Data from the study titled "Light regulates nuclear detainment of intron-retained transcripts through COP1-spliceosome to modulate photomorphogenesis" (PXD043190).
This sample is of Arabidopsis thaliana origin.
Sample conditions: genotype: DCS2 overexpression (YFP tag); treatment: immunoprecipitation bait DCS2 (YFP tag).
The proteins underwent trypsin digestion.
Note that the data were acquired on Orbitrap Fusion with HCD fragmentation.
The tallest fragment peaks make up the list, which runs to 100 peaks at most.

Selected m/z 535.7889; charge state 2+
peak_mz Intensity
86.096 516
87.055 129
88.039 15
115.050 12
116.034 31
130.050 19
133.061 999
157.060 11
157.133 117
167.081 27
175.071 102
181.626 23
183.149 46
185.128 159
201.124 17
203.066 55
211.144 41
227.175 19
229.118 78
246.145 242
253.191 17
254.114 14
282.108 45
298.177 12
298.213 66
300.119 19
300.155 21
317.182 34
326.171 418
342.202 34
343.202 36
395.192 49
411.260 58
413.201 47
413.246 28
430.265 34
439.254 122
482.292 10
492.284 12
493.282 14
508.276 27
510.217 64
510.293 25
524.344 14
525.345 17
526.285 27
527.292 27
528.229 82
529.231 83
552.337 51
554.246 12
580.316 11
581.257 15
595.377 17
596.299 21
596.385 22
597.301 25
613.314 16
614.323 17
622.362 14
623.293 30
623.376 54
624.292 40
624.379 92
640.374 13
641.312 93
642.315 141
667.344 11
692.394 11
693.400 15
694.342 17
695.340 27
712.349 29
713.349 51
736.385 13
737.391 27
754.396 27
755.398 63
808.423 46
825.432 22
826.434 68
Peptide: DHGIRFVLN
Certainty: 0.75
Measured neutral mass: 1069.563 Da
Peak assignments: 133.061: y(1) | 246.145: y(2) | 492.284: y(4) | 825.432: b(7) | 115.050: y(1)-H2O | 116.034: y(1)-NH3 | 229.118: y(2)-NH3 | 808.423: b(7)-NH3 | 88.039: a(1) | 86.096: imm. L/I | 87.055: imm. N